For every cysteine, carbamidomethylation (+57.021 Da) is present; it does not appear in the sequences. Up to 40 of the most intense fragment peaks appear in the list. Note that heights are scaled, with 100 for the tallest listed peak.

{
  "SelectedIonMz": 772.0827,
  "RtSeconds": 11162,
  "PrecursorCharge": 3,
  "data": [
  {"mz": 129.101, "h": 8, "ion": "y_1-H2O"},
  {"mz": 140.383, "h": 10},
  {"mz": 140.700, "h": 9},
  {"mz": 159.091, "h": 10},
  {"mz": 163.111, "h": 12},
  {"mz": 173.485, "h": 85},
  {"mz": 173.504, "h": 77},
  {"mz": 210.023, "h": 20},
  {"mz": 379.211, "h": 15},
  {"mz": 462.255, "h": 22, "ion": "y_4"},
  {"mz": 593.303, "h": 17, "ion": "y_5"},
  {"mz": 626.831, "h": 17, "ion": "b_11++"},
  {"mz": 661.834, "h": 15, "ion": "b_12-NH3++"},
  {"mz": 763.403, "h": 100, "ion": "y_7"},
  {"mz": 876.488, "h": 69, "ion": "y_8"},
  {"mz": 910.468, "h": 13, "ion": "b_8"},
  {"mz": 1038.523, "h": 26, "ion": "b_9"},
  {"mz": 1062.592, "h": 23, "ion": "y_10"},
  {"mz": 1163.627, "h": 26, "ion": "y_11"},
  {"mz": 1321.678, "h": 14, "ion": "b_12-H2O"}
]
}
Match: [-17.0265]-QKAQETLQQLTSVLGLMESVK
Match probability: 0.90
Alternatives: n/a
Calculated mass: 2313.2250 Da
Mass error: +0.5 ppm
Matched intensity: 59%
Bonds covered: 8 of 20
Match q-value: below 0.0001
Protein match: Perilipin-3 (Plin3, Q9DBG5)
Protein's organism: Mus musculus
Stretches of unproven order: Q1-Q8, S12-V13, G15-L16, E18-K21

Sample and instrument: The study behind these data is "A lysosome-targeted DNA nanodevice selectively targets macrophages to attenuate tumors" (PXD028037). The sample under study is from Mus musculus. The protein sample was treated with trypsin for digestion. These are HCD spectra acquired on Orbitrap Fusion Lumos.